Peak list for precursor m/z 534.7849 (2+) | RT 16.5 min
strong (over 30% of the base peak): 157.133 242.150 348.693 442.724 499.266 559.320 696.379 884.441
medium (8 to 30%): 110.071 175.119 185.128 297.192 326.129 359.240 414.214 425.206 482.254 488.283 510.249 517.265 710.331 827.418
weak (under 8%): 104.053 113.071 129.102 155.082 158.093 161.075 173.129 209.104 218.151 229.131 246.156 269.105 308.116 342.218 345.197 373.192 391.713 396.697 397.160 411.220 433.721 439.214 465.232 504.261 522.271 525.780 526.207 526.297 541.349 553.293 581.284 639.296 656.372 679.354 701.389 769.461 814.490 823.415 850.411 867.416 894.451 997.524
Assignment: ALGMHAELAR, probability 99%
PTMs: none
Molecular formula: C45H77N15O13S
Matched intensity: 90%
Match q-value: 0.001
Protein's organism: Akkermansia muciniphila
Measured neutral mass: 1067.555 Da
Order not shown by the fragments: none
Peak identities: [(884.441, "y8"), (696.379, "y6"), (559.320, "y5"), (348.693, "y6^2+"), (442.724, "y8^2+"), (157.133, "a2"), (499.266, "y9^2+"), (242.150, "b3"), (488.283, "y4"), (110.071, "imm(H)"), (185.128, "b2"), (414.214, "y7^2+"), (175.119, "y1"), (359.240, "y3"), (827.418, "y7"), (482.254, "a5"), (510.249, "b5"), (326.129, "int GMH"), (710.331, "b7"), (525.780, "prec-H2O^2+"), (104.053, "imm(M)"), (581.284, "b6"), (823.415, "b8"), (209.104, "int HA"), (679.354, "y6-NH3"), (867.416, "y8-NH3"), (894.451, "b9"), (553.293, "a6"), (269.105, "int MH"), (246.156, "y2"), (158.093, "y1-NH3"), (997.524, "y9"), (345.197, "a4"), (229.131, "y2-NH3"), (433.721, "y8-H2O^2+"), (373.192, "b4"), (439.214, "int LGMH")]

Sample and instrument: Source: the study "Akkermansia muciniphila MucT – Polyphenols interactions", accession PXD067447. Sample source (organism): Akkermansia muciniphila ATCC BAA-835. Conditions of this sample: strain: MucT (ATCC BAA-835); material: cells; medium: basal medium; treatment: vehicle control; time: 12 h. The proteins had been digested by trypsin. The instrument in this experiment was Orbitrap Exploris 480; ions were fragmented by HCD.